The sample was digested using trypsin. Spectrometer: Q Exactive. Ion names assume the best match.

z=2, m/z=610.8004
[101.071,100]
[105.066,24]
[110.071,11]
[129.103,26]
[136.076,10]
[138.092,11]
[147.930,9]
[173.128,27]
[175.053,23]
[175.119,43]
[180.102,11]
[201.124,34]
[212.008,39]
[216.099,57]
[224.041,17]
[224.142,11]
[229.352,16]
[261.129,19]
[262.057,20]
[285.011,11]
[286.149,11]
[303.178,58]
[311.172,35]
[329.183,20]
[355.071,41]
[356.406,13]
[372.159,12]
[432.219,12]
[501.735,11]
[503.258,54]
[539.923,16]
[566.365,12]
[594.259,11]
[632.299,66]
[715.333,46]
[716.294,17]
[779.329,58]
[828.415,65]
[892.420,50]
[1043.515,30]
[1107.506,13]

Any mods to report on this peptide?
Yes, it is modified: oxidation on M5.

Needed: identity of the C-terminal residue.
Arginine (R).

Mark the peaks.
175.119: y1+ | 303.178: y2+ | 432.219: y3+ | 503.258: y4+ | 632.299: y5+ | 779.329: y6+ | 892.420: y7+ | 1107.506: y9+ | 201.124: b2+ | 329.183: b3+ | 286.149: y2-NH3+ | 715.333: y6-CH4SO+ | 501.735: y8-H2O++ | 1043.515: y9-CH4SO+ | 311.172: b3-H2O+ | 173.128: a2+ | 216.099: int(SQ) | 261.129: int(LM[+15.9949]) | 101.071: imm(Q)

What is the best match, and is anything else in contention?
ISQLM[+15.9949]EAEQR
Estimated confidence: 0.99

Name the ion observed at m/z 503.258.
The peak at m/z 503.258 is y4+: the last 4 residues (AEQR), charge 1+.

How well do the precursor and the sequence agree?
The theoretical m/z is 610.8006, which gives an error of -0.4 ppm.

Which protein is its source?
UPF0342 protein YheA (yheA, O07542), residues 83 to 92.

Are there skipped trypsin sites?
No site was missed.